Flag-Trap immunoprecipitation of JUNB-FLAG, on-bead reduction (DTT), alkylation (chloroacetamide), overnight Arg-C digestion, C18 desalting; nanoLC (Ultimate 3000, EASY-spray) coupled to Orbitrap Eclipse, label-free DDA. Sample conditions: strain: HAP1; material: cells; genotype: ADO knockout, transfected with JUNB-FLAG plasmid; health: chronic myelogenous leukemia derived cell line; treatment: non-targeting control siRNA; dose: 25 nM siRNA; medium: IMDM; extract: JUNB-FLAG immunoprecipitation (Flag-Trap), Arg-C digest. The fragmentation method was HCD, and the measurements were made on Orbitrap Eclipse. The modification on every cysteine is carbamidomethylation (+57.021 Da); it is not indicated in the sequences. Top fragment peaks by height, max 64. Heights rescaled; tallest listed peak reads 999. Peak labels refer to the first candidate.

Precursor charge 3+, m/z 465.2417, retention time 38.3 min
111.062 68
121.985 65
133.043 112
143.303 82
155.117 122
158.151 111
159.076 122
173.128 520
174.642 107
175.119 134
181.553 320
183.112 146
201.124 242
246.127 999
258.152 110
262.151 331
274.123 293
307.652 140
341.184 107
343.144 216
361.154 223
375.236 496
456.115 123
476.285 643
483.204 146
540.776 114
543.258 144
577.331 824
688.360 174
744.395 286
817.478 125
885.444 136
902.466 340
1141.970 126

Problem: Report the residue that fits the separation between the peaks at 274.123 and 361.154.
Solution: The spacing of 87.031 matches serine (S), whose residue mass is 87.032.

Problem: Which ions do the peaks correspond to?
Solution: a1 at 133.04, internal SA at 159.08, internal LS-CO at 173.13, y1 at 175.12, internal LS-H2O at 183.11, internal LS at 201.12, a2 at 246.13, y2 at 262.15, b2 at 274.12, b3-H2O at 343.14, b3 at 361.15, y3 at 375.24, y4 at 476.29, b5-H2O at 543.26, y5 at 577.33, y6-NH3 at 688.36, y7-H2O at 744.40, y9-H2O at 902.47

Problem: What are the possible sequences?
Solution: CLSLSAGQTTLSR, 99%

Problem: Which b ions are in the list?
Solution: b2 and b3.

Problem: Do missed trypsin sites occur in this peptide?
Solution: The peptide contains none.